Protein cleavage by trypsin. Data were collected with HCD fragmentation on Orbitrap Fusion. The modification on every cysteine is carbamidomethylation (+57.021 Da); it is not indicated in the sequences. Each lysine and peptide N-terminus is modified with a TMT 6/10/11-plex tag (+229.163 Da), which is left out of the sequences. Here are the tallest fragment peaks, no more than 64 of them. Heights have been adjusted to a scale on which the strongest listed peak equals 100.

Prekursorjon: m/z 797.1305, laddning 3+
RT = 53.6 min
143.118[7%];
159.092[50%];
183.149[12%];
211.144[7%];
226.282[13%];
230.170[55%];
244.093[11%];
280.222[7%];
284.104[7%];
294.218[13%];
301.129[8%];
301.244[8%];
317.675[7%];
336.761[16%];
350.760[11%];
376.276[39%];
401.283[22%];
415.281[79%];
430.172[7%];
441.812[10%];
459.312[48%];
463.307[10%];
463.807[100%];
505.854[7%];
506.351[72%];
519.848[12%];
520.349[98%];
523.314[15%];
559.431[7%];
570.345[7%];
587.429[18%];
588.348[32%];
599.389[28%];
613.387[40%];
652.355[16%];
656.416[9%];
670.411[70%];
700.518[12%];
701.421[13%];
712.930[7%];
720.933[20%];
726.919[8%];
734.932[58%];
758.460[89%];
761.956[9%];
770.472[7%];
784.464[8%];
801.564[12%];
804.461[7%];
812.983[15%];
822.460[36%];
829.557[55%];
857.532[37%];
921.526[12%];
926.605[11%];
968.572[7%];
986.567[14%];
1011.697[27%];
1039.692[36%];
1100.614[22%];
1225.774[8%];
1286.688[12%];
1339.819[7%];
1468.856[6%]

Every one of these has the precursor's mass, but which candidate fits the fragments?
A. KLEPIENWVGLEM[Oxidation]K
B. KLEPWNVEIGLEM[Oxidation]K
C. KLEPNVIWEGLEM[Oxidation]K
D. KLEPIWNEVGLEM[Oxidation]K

D

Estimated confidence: high, 99%
Peak annotations:
- imm W, 159.092
- int PI-CO, 183.149
- int PI, 211.144
- tag ion, 230.170
- int NE, 244.093
- b1++, 294.218
- int WN, 301.129
- y3-H2O++, 317.675
- b2++, 350.760
- y1+, 376.276
- b3++, 415.281
- int WNE, 430.172
- y2-CH4SO+, 459.312
- b4++, 463.807
- b5++, 520.349
- y2+, 523.314
- a1+, 559.431
- b1+, 587.429
- b6++, 613.387
- y3+, 652.355
- b7++, 670.411
- b2+, 700.518
- b8++, 734.932
- y5-CH4SO+, 758.460
- b9++, 784.464
- a3+, 801.564
- b10++, 812.983
- y5+, 822.460
- b3+, 829.557
- y6-CH4SO+, 857.532
- y6+, 921.526
- b4+, 926.605
- y7-CH4SO+, 986.567
- a5+, 1011.697
- b5+, 1039.692
- y8-CH4SO+, 1100.614
- b6+, 1225.774
- y9-CH4SO+, 1286.688
- b7+, 1339.819
- b8+, 1468.856